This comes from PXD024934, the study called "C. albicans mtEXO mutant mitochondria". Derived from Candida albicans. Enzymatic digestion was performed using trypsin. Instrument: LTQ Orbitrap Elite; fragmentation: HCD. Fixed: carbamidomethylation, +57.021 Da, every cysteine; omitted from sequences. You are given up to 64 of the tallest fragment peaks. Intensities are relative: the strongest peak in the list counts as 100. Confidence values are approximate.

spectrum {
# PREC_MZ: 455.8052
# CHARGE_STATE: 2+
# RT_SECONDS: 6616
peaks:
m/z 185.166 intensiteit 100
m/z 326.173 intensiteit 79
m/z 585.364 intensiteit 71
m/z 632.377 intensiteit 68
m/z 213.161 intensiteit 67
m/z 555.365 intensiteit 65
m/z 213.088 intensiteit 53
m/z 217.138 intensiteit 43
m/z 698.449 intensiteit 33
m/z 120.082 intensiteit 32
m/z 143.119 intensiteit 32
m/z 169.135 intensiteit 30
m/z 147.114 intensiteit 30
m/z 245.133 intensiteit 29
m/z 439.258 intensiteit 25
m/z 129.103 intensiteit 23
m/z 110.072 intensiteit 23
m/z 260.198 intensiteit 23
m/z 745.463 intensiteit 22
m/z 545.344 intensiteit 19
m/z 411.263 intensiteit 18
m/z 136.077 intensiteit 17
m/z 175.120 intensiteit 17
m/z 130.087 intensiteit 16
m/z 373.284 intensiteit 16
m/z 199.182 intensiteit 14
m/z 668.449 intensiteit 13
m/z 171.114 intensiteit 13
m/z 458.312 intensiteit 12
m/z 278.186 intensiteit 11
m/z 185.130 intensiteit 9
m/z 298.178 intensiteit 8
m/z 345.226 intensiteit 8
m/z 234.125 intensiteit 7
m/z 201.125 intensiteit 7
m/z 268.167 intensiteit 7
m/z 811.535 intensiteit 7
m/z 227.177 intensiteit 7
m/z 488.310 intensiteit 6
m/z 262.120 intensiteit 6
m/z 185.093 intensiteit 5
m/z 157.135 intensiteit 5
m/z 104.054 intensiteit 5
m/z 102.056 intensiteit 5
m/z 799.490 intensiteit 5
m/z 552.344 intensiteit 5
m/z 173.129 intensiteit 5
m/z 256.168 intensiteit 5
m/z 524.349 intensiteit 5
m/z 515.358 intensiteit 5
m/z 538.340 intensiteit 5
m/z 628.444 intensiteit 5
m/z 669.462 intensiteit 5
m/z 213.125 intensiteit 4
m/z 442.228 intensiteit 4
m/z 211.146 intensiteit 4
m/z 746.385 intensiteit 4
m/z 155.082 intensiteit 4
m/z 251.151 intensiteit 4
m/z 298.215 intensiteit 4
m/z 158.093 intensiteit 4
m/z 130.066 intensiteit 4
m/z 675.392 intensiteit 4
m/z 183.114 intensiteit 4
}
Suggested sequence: VLIPDILK
Conf.: firm
Modified residues: none
Formula: C44H79N9O11
Mass error: +6.5 ppm
Bond coverage: 7 of 7
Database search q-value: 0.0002
Protein's organism: Candida albicans
Observed mass: 909.596 Da
Order taken from the database: none
Marked peaks: [(129.103, "y1-H2O"), (130.087, "y1-NH3"), (147.114, "y1"), (185.166, "a2"), (213.161, "b2"), (260.198, "y2"), (326.173, "int IPD"), (373.284, "y3"), (439.258, "int LIPD"), (488.310, "y4"), (585.364, "y5"), (698.449, "y6"), (811.535, "y7")]